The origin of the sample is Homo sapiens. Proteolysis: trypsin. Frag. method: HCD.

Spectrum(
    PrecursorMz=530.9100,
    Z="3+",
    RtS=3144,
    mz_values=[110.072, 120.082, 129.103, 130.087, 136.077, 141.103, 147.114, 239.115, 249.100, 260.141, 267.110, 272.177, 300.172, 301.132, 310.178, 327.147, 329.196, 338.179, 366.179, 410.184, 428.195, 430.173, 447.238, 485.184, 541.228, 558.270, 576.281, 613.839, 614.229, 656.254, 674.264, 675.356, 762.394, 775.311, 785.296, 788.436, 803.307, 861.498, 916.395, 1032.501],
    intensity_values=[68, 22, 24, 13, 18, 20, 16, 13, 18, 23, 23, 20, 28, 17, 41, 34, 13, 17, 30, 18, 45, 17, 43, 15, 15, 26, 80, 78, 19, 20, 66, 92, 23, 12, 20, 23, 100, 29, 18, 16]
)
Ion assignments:
mz,ion
110.07,immonium H
120.08,immonium F
129.10,y1-H2O+
130.09,y1-NH3+
136.08,immonium Y
147.11,y1+
239.12,internal HT
249.10,internal EH-H2O
267.11,internal EH
301.13,internal HY
310.18,y2+
327.15,b2+
338.18,y5++
366.18,internal VEH
410.18,b3-H2O+
428.20,b3+
430.17,internal EHY
447.24,y3+
485.18,internal HTMD
541.23,b4-H2O+
558.27,y4-H2O+
576.28,y4+
656.25,b5-H2O+
674.26,b5+
675.36,y5+
775.31,a6+
785.30,b6-H2O+
788.44,y6+
803.31,b6+
916.40,b7+
1032.50,y8+
Candidates, best first:
  [+42.0106]-FHTMDELVEHYK 0.90
Mods: acetylation on the N-terminus | Molecular formula: C72H103N17O22S | Calculated monoisotopic mass: 1589.7184 Da | Precursor mass error: -6.4 ppm | Organism: Homo sapiens | Order taken from the database: F1-H2